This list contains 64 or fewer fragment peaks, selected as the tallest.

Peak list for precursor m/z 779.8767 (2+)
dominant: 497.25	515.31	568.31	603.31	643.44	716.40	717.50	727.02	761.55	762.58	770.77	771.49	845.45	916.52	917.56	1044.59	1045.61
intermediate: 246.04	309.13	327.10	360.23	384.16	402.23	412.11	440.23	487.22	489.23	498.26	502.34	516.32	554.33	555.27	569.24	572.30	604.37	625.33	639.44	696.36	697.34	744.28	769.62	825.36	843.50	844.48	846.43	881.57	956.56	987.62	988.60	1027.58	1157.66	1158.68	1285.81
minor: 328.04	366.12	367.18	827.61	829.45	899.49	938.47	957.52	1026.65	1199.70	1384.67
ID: E(cam)SQIGAAELNENAR (confidence 60%); alternatively (cam)-ESQIGAAELNENAR (confidence 10%); alternatively something else (confidence 30%)
The peaks do not settle the modification site.
Observed mass: 1557.739 Da
Explained peaks, assuming the first: 360.23 y3 | 384.16 b3-H2O | 402.23 b3 | 487.22 a4 | 489.23 y4 | 497.25 b4-H2O | 515.31 b4 | 516.32 b4 iso1 | 554.33 b5-H2O | 555.27 b5-NH3 | 572.30 b5 | 603.31 y5 | 604.37 y5 iso1 | 625.33 b6-H2O | 643.44 b6 | 696.36 b7-H2O | 697.34 b7-NH3 | 716.40 y6 | 717.50 y6 iso1 | 770.77 precursor-H2O²⁺ | 825.36 b8-H2O | 843.50 b8 | 844.48 b8 iso1 | 845.45 y7 | 846.43 y7 iso1 | 899.49 y8-NH3 | 916.52 y8 | 917.56 y8 iso1 | 938.47 b9-H2O | 956.56 b9 | 957.52 b9 iso1 | 987.62 y9 | 988.60 y9 iso1 | 1026.65 y10-H2O | 1027.58 y10-NH3 | 1044.59 y10 | 1045.61 y10 iso1 | 1157.66 y11 | 1158.68 y11 iso1 | 1199.70 b11 | 1285.81 y12 | 1384.67 b13

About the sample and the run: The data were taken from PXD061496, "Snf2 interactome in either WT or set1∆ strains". Sample origin: Saccharomyces cerevisiae. Conditions of this sample: material: Snf2-GFP affinity purification; extract: GFP nanobody pull-down, in-gel trypsin digest. Digested with trypsin. The data come from Orbitrap Fusion. Low-resolution MS/MS; allow 0.5 m/z on fragment masses.